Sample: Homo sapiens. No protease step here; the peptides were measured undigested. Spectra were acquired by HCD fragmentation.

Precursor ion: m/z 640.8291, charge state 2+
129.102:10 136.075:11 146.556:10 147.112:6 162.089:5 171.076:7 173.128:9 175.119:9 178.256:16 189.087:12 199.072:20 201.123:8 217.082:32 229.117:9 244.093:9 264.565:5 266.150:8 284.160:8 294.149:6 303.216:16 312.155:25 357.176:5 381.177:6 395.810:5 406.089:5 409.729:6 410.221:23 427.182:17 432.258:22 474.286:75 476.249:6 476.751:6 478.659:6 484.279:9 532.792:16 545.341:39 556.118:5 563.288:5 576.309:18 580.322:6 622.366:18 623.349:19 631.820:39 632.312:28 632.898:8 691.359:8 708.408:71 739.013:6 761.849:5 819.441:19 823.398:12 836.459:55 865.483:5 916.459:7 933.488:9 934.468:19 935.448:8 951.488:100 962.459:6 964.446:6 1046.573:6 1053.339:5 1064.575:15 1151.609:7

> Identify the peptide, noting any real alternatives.
ESIDQYIERK (confident)

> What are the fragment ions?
[(147.112, "y1"), (303.216, "y2"), (432.258, "y3"), (545.341, "y4"), (708.408, "y5"), (836.459, "y6"), (951.488, "y7"), (476.249, "y7(2+)"), (1064.575, "y8"), (532.792, "y8(2+)"), (1151.609, "y9"), (576.309, "y9(2+)"), (217.082, "b2"), (129.102, "y1-18"), (819.441, "y6-17"), (409.729, "y6-18(2+)"), (410.221, "y6-17(2+)"), (933.488, "y7-18"), (934.468, "y7-17"), (1046.573, "y8-18"), (199.072, "b2-18"), (312.155, "b3-18"), (427.182, "b4-18"), (189.087, "a2"), (631.820, "p-18(2+)"), (632.312, "p-17(2+)"), (173.128, "internal SI-28"), (201.123, "internal SI"), (229.117, "internal ID"), (244.093, "internal DQ"), (357.176, "internal IDQ"), (136.075, "Y immonium"), (476.751, "y7(2+) M+1")]

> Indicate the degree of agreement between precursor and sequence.
Referenced to the computed m/z of 640.8277, the error is +2.2 ppm.

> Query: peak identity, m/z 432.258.
You are looking at y3 at m/z 432.258, which corresponds to the last 3 residues (ERK), charge 1+.

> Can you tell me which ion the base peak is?
For m/z 951.488, the assignment is y7: the last 7 residues (DQYIERK), charge 1+.

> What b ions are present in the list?
b2.